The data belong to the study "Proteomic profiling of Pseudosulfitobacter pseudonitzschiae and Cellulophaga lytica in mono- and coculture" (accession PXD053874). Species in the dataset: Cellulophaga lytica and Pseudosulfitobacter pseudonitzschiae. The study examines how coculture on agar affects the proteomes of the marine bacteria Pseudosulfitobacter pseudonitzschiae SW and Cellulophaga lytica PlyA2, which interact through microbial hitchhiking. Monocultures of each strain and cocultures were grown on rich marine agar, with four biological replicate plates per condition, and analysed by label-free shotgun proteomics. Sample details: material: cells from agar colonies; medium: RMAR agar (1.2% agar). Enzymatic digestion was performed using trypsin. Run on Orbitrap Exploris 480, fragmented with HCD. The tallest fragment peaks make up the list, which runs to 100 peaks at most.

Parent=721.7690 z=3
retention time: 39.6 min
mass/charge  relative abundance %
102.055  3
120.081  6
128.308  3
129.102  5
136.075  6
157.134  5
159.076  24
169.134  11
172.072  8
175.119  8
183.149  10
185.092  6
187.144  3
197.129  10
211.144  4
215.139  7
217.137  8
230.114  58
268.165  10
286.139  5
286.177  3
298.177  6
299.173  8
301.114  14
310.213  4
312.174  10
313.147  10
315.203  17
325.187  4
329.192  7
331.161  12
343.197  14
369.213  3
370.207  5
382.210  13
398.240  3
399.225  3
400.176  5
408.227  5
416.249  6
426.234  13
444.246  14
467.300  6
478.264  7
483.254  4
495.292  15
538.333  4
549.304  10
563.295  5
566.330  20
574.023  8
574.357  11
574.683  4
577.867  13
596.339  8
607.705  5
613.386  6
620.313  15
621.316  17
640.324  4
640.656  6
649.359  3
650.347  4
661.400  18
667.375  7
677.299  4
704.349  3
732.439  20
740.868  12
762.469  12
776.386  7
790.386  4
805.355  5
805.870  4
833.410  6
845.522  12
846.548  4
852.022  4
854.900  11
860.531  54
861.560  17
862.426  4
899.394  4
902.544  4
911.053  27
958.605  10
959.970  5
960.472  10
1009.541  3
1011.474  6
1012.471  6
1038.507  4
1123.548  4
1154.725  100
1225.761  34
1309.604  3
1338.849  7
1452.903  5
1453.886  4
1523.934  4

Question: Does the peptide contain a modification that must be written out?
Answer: No modification to report.

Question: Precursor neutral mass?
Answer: The neutral mass is 2162.285 Da, from (m/z − 1.00728) × 3.

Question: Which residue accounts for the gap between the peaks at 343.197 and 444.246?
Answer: The peaks are 101.049 apart, matching threonine (T) with residue mass 101.048.

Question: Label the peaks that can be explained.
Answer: 175.119 is y1; 661.400 is y6; 732.439 is y7; 845.522 is y8; 958.605 is y9; 1154.725 is y11; 577.867 is y11^2+; 1225.761 is y12; 613.386 is y12^2+; 1338.849 is y13; 1452.903 is y14; 1523.934 is y15; 762.469 is y15^2+; 860.531 is y17^2+; 911.053 is y18^2+; 159.076 is b2; 230.114 is b3; 343.197 is b4; 444.246 is b5; 852.022 is y17-NH3^2+; 902.544 is y18-NH3^2+; 325.187 is b4-H2O; 426.234 is b5-H2O; 315.203 is a4; 416.249 is a5; 169.134 is internal PV-CO; 187.144 is internal IT-CO; 197.129 is internal PV; 215.139 is internal IT; 268.165 is internal PVA; 286.177 is internal AIT; 298.177 is internal TPV; 299.173 is internal ANL; 310.213 is internal PVL; 331.161 is internal AGTT; 369.213 is internal TPVA; 370.207 is internal ANLA; 382.210 is internal PVAN; 398.240 is internal VANL; 495.292 is internal PVANL; 566.330 is internal PVANLA

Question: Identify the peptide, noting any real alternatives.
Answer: TGAITPVANLAPVLLAGTTVKR (prob. 99%)

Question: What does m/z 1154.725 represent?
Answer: m/z 1154.725 represents y11, namely the last 11 residues (PVLLAGTTVKR), charge 1+.

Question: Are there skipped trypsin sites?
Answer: The sequence shows 1: after K21.

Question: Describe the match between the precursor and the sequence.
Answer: +3.0 ppm, based on a calculated m/z of 721.7668.

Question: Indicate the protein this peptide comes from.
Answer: DNA ligase (ligA, F0RF96, Cellulophaga lytica), residues 329 to 350.